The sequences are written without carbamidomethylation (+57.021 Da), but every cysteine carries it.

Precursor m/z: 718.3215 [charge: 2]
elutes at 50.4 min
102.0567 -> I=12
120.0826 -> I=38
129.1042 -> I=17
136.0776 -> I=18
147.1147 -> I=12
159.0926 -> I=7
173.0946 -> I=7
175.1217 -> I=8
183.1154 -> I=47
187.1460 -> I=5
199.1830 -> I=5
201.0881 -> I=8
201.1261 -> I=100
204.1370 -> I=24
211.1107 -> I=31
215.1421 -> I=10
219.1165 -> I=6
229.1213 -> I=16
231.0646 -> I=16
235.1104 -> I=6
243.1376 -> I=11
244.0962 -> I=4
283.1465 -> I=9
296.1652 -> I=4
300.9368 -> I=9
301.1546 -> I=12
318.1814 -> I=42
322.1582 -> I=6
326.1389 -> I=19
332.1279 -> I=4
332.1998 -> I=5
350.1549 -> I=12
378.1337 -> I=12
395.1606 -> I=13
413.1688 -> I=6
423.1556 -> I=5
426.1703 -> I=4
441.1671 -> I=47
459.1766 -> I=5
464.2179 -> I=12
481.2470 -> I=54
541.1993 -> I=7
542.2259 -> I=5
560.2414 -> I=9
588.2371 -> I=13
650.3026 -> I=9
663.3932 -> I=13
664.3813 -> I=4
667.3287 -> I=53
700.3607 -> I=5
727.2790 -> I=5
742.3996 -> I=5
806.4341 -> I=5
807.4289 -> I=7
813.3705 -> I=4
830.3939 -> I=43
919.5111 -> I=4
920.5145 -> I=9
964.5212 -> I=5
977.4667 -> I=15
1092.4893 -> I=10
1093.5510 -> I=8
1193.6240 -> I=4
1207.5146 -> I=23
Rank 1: EVDDFYWYNGK
Estimated confidence: 99%
Modified residues: none; Formula: C68H86N14O21; Theoretical neutral mass: 1434.6092 Da; Precursor error: +13.4 ppm; Bond coverage: 9 of 10; Taxon: Carnobacterium divergens; Observed mass: 1434.628 Da
Peak assignments: a1 (102.0567); imm. F (120.0826); y1-18 (129.1042); imm. Y (136.0776); y1 (147.1147); imm. W (159.0926); a2 (201.1261); y2 (204.1370); b2-18 (211.1107); b2 (229.1213); internal-DD (231.0646); y3-17 (301.1546); y3 (318.1814); internal-YW-28 (322.1582); b3-18 (326.1389); internal-YW (350.1549); internal-DDF (378.1337); internal-DFY (426.1703); b4-18 (441.1671); b4 (459.1766); y4-17 (464.2179); y4 (481.2470); internal-DDFY (541.1993); b5-18 (588.2371); y5-17 (650.3026); y5 (667.3287); y6-17 (813.3705); y6 (830.3939); y7 (977.4667); y8 (1092.4893); y9 (1207.5146)

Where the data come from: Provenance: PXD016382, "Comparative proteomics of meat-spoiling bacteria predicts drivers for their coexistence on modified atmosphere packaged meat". Sample conditions: material: bacterial cells; medium: meat simulation medium; time: exponential growth phase. Proteins were cut into peptides with trypsin. The peptide ions were fragmented by HCD; the mass spectrometer was Q Exactive HF-X.